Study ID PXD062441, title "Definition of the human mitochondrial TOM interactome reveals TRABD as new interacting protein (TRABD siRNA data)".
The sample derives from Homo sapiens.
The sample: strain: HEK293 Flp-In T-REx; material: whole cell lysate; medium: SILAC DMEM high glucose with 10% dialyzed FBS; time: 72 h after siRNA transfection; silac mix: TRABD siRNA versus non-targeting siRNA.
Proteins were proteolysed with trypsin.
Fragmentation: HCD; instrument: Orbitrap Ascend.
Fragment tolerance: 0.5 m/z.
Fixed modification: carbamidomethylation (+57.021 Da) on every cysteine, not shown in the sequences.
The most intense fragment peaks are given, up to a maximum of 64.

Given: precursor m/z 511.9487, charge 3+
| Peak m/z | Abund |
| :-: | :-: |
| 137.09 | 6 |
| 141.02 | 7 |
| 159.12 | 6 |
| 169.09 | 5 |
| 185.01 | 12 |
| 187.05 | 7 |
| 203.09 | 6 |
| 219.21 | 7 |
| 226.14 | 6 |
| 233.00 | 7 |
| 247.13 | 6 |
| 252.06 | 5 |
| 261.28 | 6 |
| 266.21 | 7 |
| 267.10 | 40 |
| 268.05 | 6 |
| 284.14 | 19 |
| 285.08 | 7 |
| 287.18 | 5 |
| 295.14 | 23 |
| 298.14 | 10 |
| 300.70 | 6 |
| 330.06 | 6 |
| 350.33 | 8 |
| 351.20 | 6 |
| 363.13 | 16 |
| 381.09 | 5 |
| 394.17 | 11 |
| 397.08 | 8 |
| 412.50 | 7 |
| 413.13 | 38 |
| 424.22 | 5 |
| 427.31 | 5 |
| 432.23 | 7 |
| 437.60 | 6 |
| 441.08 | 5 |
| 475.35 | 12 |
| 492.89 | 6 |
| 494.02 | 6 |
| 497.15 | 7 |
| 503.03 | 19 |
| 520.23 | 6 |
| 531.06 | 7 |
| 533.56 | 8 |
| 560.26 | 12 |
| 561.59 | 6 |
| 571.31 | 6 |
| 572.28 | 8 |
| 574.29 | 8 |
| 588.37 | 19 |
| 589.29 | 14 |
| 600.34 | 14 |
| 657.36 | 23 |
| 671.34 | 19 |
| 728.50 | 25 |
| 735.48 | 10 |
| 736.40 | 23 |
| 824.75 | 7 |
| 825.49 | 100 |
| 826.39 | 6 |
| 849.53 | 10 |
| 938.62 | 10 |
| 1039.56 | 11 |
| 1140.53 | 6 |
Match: FFVTTLPAFFHAK(+8) 99%
Modified residues: a heavy SILAC label on K13; Chemical formula: C72[13C]6H108N14[15N]2O16; Calculated monoisotopic mass: 1532.8271 Da; Mass error: -1.9 ppm; Explained intensity: 45%; From protein: Thioredoxin-related transmembrane protein 4 (TMX4, Q9H1E5); Precursor neutral mass: 1532.824 Da
Assignments: 825.49: y7, 267.10: a2, 413.13: y7++, 728.50: y6, 657.36: y5, 295.14: b2, 363.13: y3, 1039.56: y9, 394.17: b3, 849.53: a8, 938.62: y8, 826.39: y7 isotope, 226.14: y2, 1140.53: y10, 520.23: y9++, 137.09: y1-H2O